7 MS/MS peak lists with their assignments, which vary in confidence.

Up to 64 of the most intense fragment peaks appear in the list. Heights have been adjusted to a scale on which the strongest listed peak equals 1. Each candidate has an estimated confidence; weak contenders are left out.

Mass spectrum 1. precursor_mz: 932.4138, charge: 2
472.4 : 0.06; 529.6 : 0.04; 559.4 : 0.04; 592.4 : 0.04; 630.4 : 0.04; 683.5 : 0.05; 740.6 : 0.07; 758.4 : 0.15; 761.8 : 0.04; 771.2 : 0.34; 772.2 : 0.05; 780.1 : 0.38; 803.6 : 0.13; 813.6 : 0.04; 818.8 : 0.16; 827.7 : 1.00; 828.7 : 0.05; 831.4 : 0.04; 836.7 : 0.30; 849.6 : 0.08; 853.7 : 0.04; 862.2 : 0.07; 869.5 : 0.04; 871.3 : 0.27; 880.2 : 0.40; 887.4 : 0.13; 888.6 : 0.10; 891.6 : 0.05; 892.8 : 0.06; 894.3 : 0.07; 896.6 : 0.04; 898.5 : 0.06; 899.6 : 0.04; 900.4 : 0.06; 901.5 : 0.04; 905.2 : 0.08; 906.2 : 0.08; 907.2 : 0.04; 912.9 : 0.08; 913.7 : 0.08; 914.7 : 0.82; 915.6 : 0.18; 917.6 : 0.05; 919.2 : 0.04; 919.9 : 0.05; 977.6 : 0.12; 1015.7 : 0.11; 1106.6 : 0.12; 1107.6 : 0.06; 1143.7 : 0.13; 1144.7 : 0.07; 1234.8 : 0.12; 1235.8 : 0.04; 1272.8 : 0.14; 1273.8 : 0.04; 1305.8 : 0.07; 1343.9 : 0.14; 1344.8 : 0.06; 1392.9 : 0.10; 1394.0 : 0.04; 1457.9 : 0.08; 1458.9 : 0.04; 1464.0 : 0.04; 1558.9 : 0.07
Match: SSPEASAQEQQEANTLSS 99%
Fragment matches:
mz,ion
592.4,y(6)+
849.6,y(8)+
977.6,y(9)+
1106.6,y(10)+
1234.8,y(11)+
1305.8,y(12)+
1392.9,y(13)+
1464.0,y(14)+
472.4,b(5)+
559.4,b(6)+
630.4,b(7)+
758.4,b(8)+
887.4,b(9)+
1015.7,b(10)+
1143.7,b(11)+
1272.8,b(12)+
1343.9,b(13)+
1457.9,b(14)+
1558.9,b(15)+
740.6,b(8)-H2O+
869.5,b(9)-H2O+
1107.6,y(10)+ isotope
1144.7,b(11)+ isotope
1235.8,y(11)+ isotope
1273.8,b(12)+ isotope
1344.8,b(13)+ isotope
1394.0,y(13)+ isotope
1458.9,b(14)+ isotope

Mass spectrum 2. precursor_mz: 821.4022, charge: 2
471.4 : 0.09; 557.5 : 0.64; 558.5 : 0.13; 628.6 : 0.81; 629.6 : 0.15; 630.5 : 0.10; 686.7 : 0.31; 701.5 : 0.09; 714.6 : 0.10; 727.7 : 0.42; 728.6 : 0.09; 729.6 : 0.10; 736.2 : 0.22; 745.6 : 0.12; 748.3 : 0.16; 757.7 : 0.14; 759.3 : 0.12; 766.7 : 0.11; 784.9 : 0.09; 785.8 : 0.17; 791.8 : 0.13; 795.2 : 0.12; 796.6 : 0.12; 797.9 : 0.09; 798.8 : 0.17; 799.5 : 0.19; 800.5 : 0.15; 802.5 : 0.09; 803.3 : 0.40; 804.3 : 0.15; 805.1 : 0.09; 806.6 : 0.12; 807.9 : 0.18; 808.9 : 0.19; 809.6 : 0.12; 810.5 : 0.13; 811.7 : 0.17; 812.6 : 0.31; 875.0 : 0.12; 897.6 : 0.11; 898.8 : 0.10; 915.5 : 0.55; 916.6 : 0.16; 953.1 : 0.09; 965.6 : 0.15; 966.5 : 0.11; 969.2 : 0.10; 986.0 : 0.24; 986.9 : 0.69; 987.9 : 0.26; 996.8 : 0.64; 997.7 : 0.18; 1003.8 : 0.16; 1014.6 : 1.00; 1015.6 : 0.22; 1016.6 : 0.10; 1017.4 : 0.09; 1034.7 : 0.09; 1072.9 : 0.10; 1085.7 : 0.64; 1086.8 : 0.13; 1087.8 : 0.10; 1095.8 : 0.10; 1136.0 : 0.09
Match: [Acetyl]-ADAENSDAVVAPALEK 90%
Fragment matches:
mz,ion
557.5,y(5)+
628.6,y(6)+
727.7,y(7)+
897.6,y(9)+
915.5,b(9)+
1014.6,b(10)+
1085.7,b(11)+
809.6,y(8)-NH3+
799.5,b(8)-NH3+
812.6,prec-H2O++
558.5,y(5)+ isotope
629.6,y(6)+ isotope
728.6,y(7)+ isotope
916.6,b(9)+ isotope
1015.6,b(10)+ isotope
1086.8,b(11)+ isotope

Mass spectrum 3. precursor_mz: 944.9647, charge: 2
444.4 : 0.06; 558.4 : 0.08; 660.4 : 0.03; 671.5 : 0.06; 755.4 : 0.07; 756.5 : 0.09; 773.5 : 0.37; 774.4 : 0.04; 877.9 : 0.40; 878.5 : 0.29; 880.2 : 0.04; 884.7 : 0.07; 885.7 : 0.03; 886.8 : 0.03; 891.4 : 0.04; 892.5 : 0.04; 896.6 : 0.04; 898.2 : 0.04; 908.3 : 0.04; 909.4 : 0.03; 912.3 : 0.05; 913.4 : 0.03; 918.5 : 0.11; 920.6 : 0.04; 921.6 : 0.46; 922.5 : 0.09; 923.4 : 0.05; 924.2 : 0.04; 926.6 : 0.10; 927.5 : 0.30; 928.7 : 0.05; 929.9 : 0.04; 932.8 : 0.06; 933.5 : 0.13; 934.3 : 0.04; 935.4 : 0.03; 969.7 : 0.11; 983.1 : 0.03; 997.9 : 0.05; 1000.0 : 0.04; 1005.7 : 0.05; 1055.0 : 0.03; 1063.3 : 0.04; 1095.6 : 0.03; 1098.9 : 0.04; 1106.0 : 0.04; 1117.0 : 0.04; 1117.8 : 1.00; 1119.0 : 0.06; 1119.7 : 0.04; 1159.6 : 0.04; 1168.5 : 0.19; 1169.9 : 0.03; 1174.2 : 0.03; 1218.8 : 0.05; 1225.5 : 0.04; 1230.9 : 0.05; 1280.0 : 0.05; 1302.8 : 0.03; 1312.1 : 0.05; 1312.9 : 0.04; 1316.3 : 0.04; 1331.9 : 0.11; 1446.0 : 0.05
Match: M[Oxidation]EEEDELLNVLNPVTK 90%
Fragment matches:
mz,ion
444.4,y(4)+
558.4,y(5)+
671.5,y(6)+
884.7,y(8)+
997.9,y(9)+
1005.7,b(8)+
1119.7,b(9)+
1218.8,b(10)+
1331.9,b(11)+
1446.0,b(12)+
885.7,y(8)+ isotope

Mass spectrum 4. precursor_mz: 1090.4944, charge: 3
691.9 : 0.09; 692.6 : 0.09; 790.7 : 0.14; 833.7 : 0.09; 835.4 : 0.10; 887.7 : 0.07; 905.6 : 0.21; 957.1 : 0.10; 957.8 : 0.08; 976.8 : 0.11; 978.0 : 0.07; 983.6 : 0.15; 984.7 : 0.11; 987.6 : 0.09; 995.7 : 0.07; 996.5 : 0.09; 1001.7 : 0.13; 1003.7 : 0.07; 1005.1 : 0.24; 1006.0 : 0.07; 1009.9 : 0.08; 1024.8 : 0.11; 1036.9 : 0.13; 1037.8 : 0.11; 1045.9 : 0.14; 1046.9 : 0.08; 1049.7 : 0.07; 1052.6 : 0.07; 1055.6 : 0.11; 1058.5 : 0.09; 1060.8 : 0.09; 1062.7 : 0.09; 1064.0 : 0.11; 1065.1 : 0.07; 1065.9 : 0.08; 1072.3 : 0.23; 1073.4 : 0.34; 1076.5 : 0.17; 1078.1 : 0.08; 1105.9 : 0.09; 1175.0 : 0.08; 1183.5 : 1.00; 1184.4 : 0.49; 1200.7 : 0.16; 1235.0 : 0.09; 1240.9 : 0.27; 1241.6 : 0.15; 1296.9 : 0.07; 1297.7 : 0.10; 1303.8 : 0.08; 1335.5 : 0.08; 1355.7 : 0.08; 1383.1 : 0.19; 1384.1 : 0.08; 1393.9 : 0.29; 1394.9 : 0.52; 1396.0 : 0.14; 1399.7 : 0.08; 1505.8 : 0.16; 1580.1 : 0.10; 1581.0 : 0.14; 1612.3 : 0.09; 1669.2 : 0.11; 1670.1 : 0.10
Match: GEVEFDLDPPENFDPADPHGDPIAFIEMR 60%
Fragment matches:
mz,ion
976.8,y(8)+
1383.1,y(12)+
833.7,y(15)++
1183.5,y(21)++
1240.9,y(22)++
790.7,b(7)+
905.6,b(8)+
978.0,y(8)+ isotope
1384.1,y(12)+ isotope

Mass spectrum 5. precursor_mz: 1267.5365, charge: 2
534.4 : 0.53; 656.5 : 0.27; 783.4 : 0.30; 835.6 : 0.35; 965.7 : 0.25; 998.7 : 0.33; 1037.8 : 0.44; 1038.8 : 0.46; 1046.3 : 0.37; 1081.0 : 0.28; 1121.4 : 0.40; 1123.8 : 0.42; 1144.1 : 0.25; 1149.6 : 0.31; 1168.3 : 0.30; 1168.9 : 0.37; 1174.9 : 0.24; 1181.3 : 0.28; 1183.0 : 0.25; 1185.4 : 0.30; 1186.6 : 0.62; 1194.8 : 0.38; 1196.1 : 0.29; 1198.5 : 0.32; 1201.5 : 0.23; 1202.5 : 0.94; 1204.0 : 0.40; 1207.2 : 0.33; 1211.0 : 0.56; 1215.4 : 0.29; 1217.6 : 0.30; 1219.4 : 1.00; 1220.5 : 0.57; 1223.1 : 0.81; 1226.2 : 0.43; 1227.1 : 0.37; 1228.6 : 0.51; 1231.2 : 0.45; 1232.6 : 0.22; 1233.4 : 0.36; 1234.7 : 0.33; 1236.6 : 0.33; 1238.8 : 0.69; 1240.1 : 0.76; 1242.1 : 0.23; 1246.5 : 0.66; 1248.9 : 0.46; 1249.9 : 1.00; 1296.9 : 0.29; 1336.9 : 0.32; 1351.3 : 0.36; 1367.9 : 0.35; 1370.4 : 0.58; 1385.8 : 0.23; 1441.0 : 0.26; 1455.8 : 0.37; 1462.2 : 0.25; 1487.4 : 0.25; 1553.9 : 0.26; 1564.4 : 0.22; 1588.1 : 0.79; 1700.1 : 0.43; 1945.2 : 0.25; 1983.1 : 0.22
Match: SDSNGEDLEGYAGAGLYDSVPM[Oxidation]DR 90%
Fragment matches:
mz,ion
534.4,y(4)+
835.6,y(7)+
998.7,y(8)+
1168.9,y(10)+
1296.9,y(12)+
1367.9,y(13)+
1588.1,y(15)+
1945.2,y(18)+
1037.8,y(19)++
1238.8,b(12)+
1700.1,b(17)+
1215.4,y(23)-H2O++
1983.1,b(20)-H2O+

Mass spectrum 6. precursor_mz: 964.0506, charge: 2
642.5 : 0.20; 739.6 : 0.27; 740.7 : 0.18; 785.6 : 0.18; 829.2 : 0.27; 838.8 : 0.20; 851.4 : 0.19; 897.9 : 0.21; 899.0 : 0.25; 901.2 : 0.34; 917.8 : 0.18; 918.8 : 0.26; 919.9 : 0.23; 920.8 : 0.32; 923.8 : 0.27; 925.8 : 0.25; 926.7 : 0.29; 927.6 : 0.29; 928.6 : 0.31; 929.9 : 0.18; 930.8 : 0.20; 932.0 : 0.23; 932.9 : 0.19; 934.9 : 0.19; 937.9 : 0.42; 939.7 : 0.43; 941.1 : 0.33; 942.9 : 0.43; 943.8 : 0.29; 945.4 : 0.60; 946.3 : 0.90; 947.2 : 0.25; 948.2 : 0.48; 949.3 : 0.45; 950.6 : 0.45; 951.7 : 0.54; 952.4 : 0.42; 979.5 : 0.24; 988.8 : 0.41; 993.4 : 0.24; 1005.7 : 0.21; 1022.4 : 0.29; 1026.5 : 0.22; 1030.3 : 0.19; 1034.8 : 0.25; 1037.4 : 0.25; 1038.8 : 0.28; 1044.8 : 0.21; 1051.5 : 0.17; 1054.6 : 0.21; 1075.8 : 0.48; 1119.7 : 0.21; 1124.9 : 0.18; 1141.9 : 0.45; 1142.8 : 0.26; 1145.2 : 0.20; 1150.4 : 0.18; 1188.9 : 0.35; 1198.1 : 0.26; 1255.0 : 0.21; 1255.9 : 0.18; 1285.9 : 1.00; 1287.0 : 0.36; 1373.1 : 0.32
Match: LILSGASPISPEVLDFLR 90%
Fragment matches:
mz,ion
988.8,y(8)+
1075.8,y(9)+
1188.9,y(10)+
1285.9,y(11)+
1373.1,y(12)+
851.4,y(16)++
642.5,b(7)+
739.6,b(8)+
939.7,b(10)+
1287.0,y(11)+ isotope

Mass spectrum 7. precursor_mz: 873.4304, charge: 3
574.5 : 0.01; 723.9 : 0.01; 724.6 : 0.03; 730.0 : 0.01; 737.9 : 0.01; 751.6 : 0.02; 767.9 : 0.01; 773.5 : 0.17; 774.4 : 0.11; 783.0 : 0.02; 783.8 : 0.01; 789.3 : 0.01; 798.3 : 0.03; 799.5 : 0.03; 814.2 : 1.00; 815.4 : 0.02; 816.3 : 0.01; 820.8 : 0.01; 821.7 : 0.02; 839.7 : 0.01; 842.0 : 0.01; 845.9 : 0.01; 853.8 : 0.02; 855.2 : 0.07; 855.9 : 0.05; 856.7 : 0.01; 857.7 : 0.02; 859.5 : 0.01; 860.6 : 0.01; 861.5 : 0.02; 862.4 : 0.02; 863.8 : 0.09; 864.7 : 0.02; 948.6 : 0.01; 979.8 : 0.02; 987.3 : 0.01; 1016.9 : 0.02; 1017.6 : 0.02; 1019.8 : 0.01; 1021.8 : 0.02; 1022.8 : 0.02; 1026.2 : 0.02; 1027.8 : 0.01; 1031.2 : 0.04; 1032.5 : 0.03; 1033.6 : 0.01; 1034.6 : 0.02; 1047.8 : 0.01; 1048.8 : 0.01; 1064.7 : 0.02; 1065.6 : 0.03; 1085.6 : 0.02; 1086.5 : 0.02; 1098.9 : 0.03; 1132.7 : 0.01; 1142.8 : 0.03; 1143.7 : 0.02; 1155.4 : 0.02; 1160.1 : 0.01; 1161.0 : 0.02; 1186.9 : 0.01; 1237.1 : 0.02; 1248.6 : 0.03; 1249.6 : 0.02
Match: HFTVQTYAVNSDIYDIQAEIYK 90%
Fragment matches:
mz,ion
751.6,y(6)+
1142.8,y(9)+
1248.6,b(11)+
1098.9,b(19)++
1249.6,b(11)+ isotope

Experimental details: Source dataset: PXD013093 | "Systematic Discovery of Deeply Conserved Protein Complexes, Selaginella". The specimen is from Selaginella moellendorffii. The digestion used trypsin. Spectrometer: Orbitrap Fusion Lumos. Fragments were measured at unit resolution, so match them within 0.5 m/z.